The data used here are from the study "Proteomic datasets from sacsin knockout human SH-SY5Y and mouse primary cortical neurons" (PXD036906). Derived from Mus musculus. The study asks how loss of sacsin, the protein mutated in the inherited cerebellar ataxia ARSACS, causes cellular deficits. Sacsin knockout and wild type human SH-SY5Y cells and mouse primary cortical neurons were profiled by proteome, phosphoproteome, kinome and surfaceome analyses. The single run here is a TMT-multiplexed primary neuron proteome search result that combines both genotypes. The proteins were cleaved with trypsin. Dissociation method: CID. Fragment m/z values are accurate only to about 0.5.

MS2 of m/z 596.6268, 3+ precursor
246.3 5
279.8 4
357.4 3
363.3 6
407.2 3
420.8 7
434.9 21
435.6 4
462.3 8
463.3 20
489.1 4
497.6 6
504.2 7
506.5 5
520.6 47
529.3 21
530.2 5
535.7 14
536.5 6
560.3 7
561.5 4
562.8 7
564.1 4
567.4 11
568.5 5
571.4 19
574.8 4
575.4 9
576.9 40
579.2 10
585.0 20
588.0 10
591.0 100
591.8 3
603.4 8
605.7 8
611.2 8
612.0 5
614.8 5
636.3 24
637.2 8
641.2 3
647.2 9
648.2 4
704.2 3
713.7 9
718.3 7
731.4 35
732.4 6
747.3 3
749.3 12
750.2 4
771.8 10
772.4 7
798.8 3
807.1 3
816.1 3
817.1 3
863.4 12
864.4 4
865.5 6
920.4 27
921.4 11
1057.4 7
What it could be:
1. (+229.16)-C(+57.02)NVQHGNLGSETSR, 0.99
PTMs: a TMT 6/10/11-plex tag on the N-terminus and carbamidomethylation on C1
Formula: C68[13C]4H119N24[15N]O26S
Share of listed intensity explained: 61%
Bonds covered: 9 of 13
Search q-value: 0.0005
Neutral mass: 1786.859 Da
Ion assignments:
y3	363.3
b5++	434.9
b6++	463.3
b2	504.2
b7++	520.6
y10++	529.3
b8++	576.9
y5	579.2
p-H2O+++	591.0
b3	603.4
y6	636.3
y6 M+1	637.2
b11++	713.7
b4	731.4
y7	749.3
y7 M+1	750.2
y8	863.4
y8 M+1	864.4
y9	920.4
y9 M+1	921.4
y10	1057.4